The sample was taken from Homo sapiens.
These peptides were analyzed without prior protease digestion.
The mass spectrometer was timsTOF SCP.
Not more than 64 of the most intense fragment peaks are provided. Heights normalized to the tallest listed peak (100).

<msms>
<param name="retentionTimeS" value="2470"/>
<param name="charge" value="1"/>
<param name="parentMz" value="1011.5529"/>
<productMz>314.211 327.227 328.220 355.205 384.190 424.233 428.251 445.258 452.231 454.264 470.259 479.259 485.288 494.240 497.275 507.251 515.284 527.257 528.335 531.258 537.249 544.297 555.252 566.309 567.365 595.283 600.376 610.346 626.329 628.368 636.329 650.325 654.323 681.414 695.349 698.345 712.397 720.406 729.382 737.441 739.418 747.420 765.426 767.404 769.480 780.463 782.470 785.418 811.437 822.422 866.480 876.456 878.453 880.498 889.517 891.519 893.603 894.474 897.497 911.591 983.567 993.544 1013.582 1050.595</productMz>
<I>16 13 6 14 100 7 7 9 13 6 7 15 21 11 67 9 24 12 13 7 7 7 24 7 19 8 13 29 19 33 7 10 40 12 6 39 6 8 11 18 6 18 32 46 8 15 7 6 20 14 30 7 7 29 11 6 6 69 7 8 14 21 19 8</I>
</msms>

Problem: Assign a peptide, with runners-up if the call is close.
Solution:
- SILSNIHEV: 98%

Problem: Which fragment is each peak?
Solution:
314.211,b(3)
384.190,y(3)
428.251,internal ILSN
452.231,internal SNIH
479.259,y(4)-H2O
494.240,internal NIHE
497.275,y(4)
515.284,b(5)
600.376,a(6)
628.368,b(6)
698.345,y(6)
737.441,a(7)
747.420,b(7)-H2O
765.426,b(7)
811.437,y(7)
866.480,a(8)
876.456,b(8)-H2O
894.474,b(8)
993.544,prec-H2O

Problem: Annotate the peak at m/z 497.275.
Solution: The peak at m/z 497.275 is y(4): the last 4 residues (IHEV), charge 1+.

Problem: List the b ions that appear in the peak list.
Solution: b3, b5, b6, b7 and b8.

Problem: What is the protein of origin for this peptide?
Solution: Phospholipid-transporting ATPase ABCA1 (ABCA1, O95477), residues 1976 to 1984.